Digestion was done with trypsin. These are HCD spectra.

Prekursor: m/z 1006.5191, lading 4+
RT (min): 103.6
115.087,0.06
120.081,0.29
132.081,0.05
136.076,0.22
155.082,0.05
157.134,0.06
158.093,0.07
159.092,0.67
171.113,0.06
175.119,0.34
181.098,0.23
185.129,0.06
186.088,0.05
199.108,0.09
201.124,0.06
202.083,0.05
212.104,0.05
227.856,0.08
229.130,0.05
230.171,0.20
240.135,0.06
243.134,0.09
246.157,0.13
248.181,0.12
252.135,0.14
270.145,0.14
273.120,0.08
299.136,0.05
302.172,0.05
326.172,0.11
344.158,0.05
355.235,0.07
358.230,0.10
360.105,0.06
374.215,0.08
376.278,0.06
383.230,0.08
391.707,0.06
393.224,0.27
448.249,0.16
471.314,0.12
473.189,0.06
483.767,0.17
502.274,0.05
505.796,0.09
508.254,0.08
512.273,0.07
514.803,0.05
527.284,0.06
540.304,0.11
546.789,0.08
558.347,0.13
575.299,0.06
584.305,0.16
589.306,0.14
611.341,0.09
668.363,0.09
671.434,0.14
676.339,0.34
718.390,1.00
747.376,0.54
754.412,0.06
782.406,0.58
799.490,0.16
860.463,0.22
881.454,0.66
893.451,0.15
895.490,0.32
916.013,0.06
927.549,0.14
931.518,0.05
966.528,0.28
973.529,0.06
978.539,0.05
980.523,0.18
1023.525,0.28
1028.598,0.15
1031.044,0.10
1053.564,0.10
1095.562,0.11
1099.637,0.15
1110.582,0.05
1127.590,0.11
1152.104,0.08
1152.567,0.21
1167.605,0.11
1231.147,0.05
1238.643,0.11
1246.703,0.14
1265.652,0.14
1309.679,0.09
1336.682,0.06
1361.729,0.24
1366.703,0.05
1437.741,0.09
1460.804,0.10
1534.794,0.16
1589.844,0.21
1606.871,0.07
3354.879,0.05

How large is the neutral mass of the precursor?
4022.047 Da. Working: subtract the proton mass 1.00728 from the m/z, then multiply by 4.

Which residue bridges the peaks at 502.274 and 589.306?
The gap equals 87.032 and corresponds to serine (S), which has a residue mass of 87.032.

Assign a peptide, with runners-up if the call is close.
* QISIQQTAFDVEK[TMT6plex]LDDELWPTALEYLASSQGAAR, probability 98%

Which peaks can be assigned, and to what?
175.119,y1
246.157,y2
374.215,y4
502.274,y5
589.306,y6
676.339,y7
747.376,y8
860.463,y9
1023.525,y10
1152.567,y11
1265.652,y12
1336.682,y13
1437.741,y14
1534.794,y15
916.013,b14++
973.529,b15++
1031.044,b16++
1095.562,b17++
1152.104,b18++
158.093,y1-NH3
229.130,y2-NH3
782.406,b7-NH3
252.135,int PTA-H2O
270.145,int PTA
273.120,int SQG
344.158,int SQGA
360.105,int DDE
383.230,int PTAL
473.189,int LDDE
512.273,int PTALE
120.081,imm F
136.076,imm Y
159.092,imm W
230.171,intact tag

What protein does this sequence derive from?
IP09724p (Dmel\CG15877, Q9W019), residues 197 to 230.